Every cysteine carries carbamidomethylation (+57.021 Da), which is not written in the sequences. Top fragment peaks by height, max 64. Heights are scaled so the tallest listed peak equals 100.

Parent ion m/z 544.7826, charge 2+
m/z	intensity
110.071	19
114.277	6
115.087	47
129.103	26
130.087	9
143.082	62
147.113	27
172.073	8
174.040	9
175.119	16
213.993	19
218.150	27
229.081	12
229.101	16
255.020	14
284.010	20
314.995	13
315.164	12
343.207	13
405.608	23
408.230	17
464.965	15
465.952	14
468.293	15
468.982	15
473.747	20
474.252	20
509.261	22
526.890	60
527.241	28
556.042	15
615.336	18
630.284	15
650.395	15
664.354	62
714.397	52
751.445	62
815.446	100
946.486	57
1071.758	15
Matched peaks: 110.071 -> H immonium; 115.087 -> a2; 129.103 -> y1-H2O; 130.087 -> y1-NH3; 143.082 -> b2; 147.113 -> y1; 218.150 -> y2; 408.230 -> y7 2+; 468.293 -> y4; 473.747 -> y8 2+; 474.252 -> y8 2+ 13C; 509.261 -> y9 2+; 650.395 -> y6-CH4SO; 714.397 -> y6; 751.445 -> y7-CH4SO; 815.446 -> y7; 946.486 -> y8
Proposed peptides:
1) AAMTVM[Oxidation]HLAK, 0.99
Modified residues: oxidation on M6
Elemental formula: C46H81N13O13S2
Error: -1.1 ppm
Intensity explained: 58%
Backbone bonds with an ion: 7 of 9
Species: Homo sapiens
Neutral mass: 1087.551 Da
Order taken from the database: V5-M6, H7-L8

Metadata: Sample: Homo sapiens. Fragmentation was carried out by HCD.